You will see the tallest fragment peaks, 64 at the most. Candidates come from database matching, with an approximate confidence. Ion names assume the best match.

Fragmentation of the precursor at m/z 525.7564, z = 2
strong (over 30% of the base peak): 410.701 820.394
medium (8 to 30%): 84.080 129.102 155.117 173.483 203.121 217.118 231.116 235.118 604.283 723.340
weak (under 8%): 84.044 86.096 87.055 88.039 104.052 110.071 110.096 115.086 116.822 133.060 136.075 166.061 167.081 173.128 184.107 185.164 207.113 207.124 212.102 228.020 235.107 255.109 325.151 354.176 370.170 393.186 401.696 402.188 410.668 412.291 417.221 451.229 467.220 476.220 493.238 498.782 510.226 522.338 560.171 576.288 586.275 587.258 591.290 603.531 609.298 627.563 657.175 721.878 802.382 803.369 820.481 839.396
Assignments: 217.118 = y2; 354.176 = y3; 451.229 = y4; 609.298 = y6; 723.340 = y7; 820.394 = y8; 410.701 = y8²⁺; 476.220 = y9²⁺; 231.116 = b2; 591.290 = y6-H2O; 802.382 = y8-H2O; 803.369 = y8-NH3; 401.696 = y8-H2O²⁺; 402.188 = y8-NH3²⁺; 467.220 = y9-H2O²⁺; 203.121 = a2; 184.107 = internal PN-CO; 207.124 = internal PH-CO; 212.102 = internal PN; 235.118 = internal PH; 370.170 = internal PNGT; 393.186 = internal GTPH; 604.283 = internal PNGTPH; 87.055 = immonium N; 104.052 = immonium M; 110.071 = immonium H
Top hit: VMPNGTPHPT
Assignment confidence: 0.99
Other contenders: none
Mods: none; Elemental formula: C45H71N13O14S; Monoisotopic mass: 1049.4964 Da; Mass error: +1.7 ppm; Explained intensity: 71%; Bonds covered: 7 of 9; Precursor neutral mass: 1049.498 Da; Stretches of unproven order: G5-T6, P9-T10

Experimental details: The sample under study is from Homo sapiens. Recorded for this sample: run type: fraction series; strain: SK-N-MC expressing HLA-A*02:01; material: cells; health: Ewing sarcoma; treatment: interferon gamma; dose: 100 IU/mL; time: 24 h; extract: HLA class I peptides (bb7.2 immunoprecipitation); fraction: 9. These peptides were analyzed without prior protease digestion. Instrument = Orbitrap Fusion; fragmentation = HCD.